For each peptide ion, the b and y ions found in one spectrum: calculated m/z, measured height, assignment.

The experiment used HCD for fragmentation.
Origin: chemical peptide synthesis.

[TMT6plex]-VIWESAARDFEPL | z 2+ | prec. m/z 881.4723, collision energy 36
mz: 1433.706 | ab: 42.0 | assignment: y12 / mz: 1320.622 | ab: 43.0 | assignment: y11 / mz: 1134.543 | ab: 20.0 | assignment: y10 / mz: 1005.500 | ab: 19.0 | assignment: y9 / mz: 915.514 | ab: 12.0 | assignment: b6 / mz: 844.477 | ab: 17.0 | assignment: b5 / mz: 815.925 | ab: 9.0 | assignment: b12^2+ / mz: 767.399 | ab: 66.0 | assignment: b11^2+ / mz: 757.445 | ab: 17.0 | assignment: b4 / mz: 702.877 | ab: 17.0 | assignment: b10^2+
mz: 629.343 | ab: 38.0 | assignment: b9^2+ / mz: 628.402 | ab: 11.0 | assignment: b3 / mz: 571.830 | ab: 8.0 | assignment: b8^2+ / mz: 442.323 | ab: 43.0 | assignment: b2 / mz: 329.239 | ab: 100.0 | assignment: b1 / mz: 229.155 | ab: 51.0 | assignment: y2

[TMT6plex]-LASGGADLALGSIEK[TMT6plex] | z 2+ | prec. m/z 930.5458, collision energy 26
mz: 1517.837 | ab: 28.0 | assignment: y14 / mz: 1484.816 | ab: 23.0 | assignment: b14 / mz: 1446.800 | ab: 28.0 | assignment: y13 / mz: 1359.768 | ab: 16.0 | assignment: y12 / mz: 1355.773 | ab: 10.0 | assignment: b13 / mz: 1302.747 | ab: 11.0 | assignment: y11 / mz: 1245.725 | ab: 6.0 | assignment: y10 / mz: 1174.688 | ab: 16.0 | assignment: y9 / mz: 1155.657 | ab: 15.0 | assignment: b11 / mz: 1098.636 | ab: 37.0 | assignment: b10
mz: 1059.661 | ab: 76.0 | assignment: y8 / mz: 985.552 | ab: 41.0 | assignment: b9 / mz: 946.577 | ab: 31.0 | assignment: y7 / mz: 914.514 | ab: 36.0 | assignment: b8 / mz: 875.540 | ab: 40.0 | assignment: y6 / mz: 801.430 | ab: 100.0 | assignment: b7 / mz: 762.456 | ab: 62.0 | assignment: y5 / mz: 705.434 | ab: 17.0 | assignment: y4 / mz: 686.403 | ab: 20.0 | assignment: b6 / mz: 618.402 | ab: 13.0 | assignment: y3
mz: 615.366 | ab: 10.0 | assignment: b5 / mz: 558.345 | ab: 16.0 | assignment: b4 / mz: 505.318 | ab: 34.0 | assignment: y2 / mz: 501.323 | ab: 29.0 | assignment: b3 / mz: 414.291 | ab: 47.0 | assignment: b2 / mz: 376.276 | ab: 70.0 | assignment: y1 / mz: 343.254 | ab: 55.0 | assignment: b1

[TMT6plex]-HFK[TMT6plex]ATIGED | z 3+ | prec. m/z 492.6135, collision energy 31
mz: 671.898 | ab: 34.0 | assignment: b8^2+ / mz: 607.377 | ab: 72.0 | assignment: b7^2+ / mz: 578.866 | ab: 48.0 | assignment: b6^2+ / mz: 522.324 | ab: 100.0 | assignment: b5^2+ / mz: 471.800 | ab: 30.0 | assignment: b4^2+ / mz: 436.281 | ab: 19.0 | assignment: b3^2+ / mz: 433.193 | ab: 3.0 | assignment: y4 / mz: 367.229 | ab: 11.0 | assignment: b1 / mz: 320.109 | ab: 7.0 | assignment: y3 / mz: 263.087 | ab: 3.0 | assignment: y2
mz: 134.045 | ab: 21.0 | assignment: y1

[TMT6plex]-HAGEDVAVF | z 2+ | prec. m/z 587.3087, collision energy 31
mz: 1008.531 | ab: 4.0 | assignment: b8 / mz: 909.463 | ab: 64.0 | assignment: b7 / mz: 838.426 | ab: 24.0 | assignment: b6 / mz: 739.357 | ab: 45.0 | assignment: b5 / mz: 624.330 | ab: 4.0 | assignment: b4 / mz: 495.288 | ab: 2.0 | assignment: b3 / mz: 455.235 | ab: 45.0 | assignment: b7^2+ / mz: 438.266 | ab: 4.0 | assignment: b2 / mz: 419.716 | ab: 73.0 | assignment: b6^2+ / mz: 370.182 | ab: 100.0 | assignment: b5^2+
mz: 367.229 | ab: 5.0 | assignment: b1 / mz: 312.669 | ab: 4.0 | assignment: b4^2+ / mz: 265.155 | ab: 10.0 | assignment: y2 / mz: 166.086 | ab: 8.0 | assignment: y1

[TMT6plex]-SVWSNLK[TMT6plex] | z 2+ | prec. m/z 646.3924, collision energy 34
mz: 975.582 | ab: 24.0 | assignment: y6 / mz: 916.509 | ab: 20.0 | assignment: b6 / mz: 876.514 | ab: 67.0 | assignment: y5 / mz: 803.425 | ab: 25.0 | assignment: b5 / mz: 690.435 | ab: 72.0 | assignment: y4 / mz: 689.382 | ab: 21.0 | assignment: b4 / mz: 603.403 | ab: 29.0 | assignment: y3 / mz: 602.350 | ab: 46.0 | assignment: b3 / mz: 489.360 | ab: 32.0 | assignment: y2 / mz: 416.271 | ab: 100.0 | assignment: b2
mz: 376.276 | ab: 73.0 | assignment: y1 / mz: 317.202 | ab: 96.0 | assignment: b1

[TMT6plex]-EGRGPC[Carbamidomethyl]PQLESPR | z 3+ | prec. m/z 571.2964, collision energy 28
mz: 1140.547 | ab: 3.0 | assignment: y10 / mz: 826.442 | ab: 20.0 | assignment: y7 / mz: 769.385 | ab: 5.0 | assignment: b12^2+ / mz: 720.859 | ab: 50.0 | assignment: b11^2+ / mz: 677.338 | ab: 100.0 | assignment: y12^2+ / mz: 612.821 | ab: 17.0 | assignment: b9^2+ / mz: 601.330 | ab: 9.0 | assignment: y5 / mz: 492.250 | ab: 3.0 | assignment: b7^2+ / mz: 488.246 | ab: 6.0 | assignment: y4 / mz: 443.724 | ab: 11.0 | assignment: b6^2+
mz: 413.725 | ab: 13.0 | assignment: y7^2+ / mz: 363.708 | ab: 11.0 | assignment: b5^2+ / mz: 359.204 | ab: 55.0 | assignment: y3 / mz: 315.182 | ab: 7.0 | assignment: b4^2+ / mz: 286.671 | ab: 13.0 | assignment: b3^2+ / mz: 272.172 | ab: 6.0 | assignment: y2 / mz: 175.119 | ab: 11.0 | assignment: y1

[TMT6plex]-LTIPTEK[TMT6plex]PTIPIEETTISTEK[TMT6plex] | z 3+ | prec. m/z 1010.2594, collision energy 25
mz: 1787.984 | ab: 5.0 | assignment: y14 / mz: 1552.971 | ab: 4.0 | assignment: b10 / mz: 1476.799 | ab: 39.0 | assignment: y11 / mz: 1343.762 | ab: 11.0 | assignment: y20^2+ / mz: 1327.251 | ab: 6.0 | assignment: b20^2+ / mz: 1293.238 | ab: 5.0 | assignment: y19^2+ / mz: 1241.787 | ab: 3.0 | assignment: b7 / mz: 1236.696 | ab: 57.0 | assignment: y18^2+ / mz: 1212.206 | ab: 7.0 | assignment: b18^2+ / mz: 1168.690 | ab: 18.0 | assignment: b17^2+
mz: 1137.620 | ab: 8.0 | assignment: y8 / mz: 1112.148 | ab: 12.0 | assignment: b16^2+ / mz: 1073.125 | ab: 11.0 | assignment: y15^2+ / mz: 1061.624 | ab: 9.0 | assignment: b15^2+ / mz: 946.579 | ab: 12.0 | assignment: b13^2+ / mz: 907.530 | ab: 5.0 | assignment: y6 / mz: 894.496 | ab: 3.0 | assignment: y14^2+ / mz: 884.529 | ab: 7.0 | assignment: b6 / mz: 882.058 | ab: 7.0 | assignment: b12^2+ / mz: 806.482 | ab: 5.0 | assignment: y5
mz: 776.989 | ab: 100.0 | assignment: b10^2+ / mz: 738.903 | ab: 5.0 | assignment: y11^2+ / mz: 720.447 | ab: 9.0 | assignment: b9^2+ / mz: 693.398 | ab: 20.0 | assignment: y4 / mz: 621.397 | ab: 22.0 | assignment: b7^2+ / mz: 606.366 | ab: 4.0 | assignment: y3 / mz: 557.386 | ab: 31.0 | assignment: b3 / mz: 505.318 | ab: 3.0 | assignment: y2 / mz: 444.302 | ab: 6.0 | assignment: b2 / mz: 376.276 | ab: 11.0 | assignment: y1
mz: 343.254 | ab: 12.0 | assignment: b1

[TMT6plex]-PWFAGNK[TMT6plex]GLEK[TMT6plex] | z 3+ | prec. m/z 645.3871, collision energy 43
mz: 1203.746 | ab: 7.0 | assignment: y7 / mz: 902.472 | ab: 10.0 | assignment: b6 / mz: 804.469 | ab: 14.0 | assignment: y10^2+ / mz: 788.429 | ab: 13.0 | assignment: b5 / mz: 779.943 | ab: 7.0 | assignment: b10^2+ / mz: 731.408 | ab: 18.0 | assignment: b4 / mz: 711.429 | ab: 21.0 | assignment: y9^2+ / mz: 675.424 | ab: 43.0 | assignment: y4 / mz: 660.371 | ab: 34.0 | assignment: b3 / mz: 658.879 | ab: 8.0 | assignment: b8^2+
mz: 637.895 | ab: 20.0 | assignment: y8^2+ / mz: 630.369 | ab: 4.0 | assignment: b7^2+ / mz: 618.402 | ab: 25.0 | assignment: y3 / mz: 602.377 | ab: 19.0 | assignment: y7^2+ / mz: 516.845 | ab: 6.0 | assignment: y5^2+ / mz: 513.302 | ab: 50.0 | assignment: b2 / mz: 505.318 | ab: 41.0 | assignment: y2 / mz: 376.276 | ab: 100.0 | assignment: y1 / mz: 327.223 | ab: 5.0 | assignment: b1